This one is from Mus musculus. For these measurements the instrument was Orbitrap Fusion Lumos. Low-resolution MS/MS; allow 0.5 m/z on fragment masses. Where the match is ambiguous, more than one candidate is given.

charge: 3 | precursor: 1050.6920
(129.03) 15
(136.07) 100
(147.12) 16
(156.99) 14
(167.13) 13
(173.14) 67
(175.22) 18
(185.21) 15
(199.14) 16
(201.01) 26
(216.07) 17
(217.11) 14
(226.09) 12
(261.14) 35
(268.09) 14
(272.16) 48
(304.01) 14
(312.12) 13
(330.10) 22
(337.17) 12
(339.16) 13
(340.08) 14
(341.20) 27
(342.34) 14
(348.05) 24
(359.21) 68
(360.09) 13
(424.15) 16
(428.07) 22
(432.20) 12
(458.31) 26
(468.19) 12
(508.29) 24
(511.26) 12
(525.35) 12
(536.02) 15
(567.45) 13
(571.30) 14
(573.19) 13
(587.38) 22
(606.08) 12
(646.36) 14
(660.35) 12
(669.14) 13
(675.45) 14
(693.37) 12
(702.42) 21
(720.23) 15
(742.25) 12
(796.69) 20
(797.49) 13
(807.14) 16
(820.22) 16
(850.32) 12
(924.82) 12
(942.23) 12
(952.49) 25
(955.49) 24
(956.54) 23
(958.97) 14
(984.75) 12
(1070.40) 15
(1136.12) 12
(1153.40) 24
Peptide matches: unassigned
Neutral mass: 3149.054 Da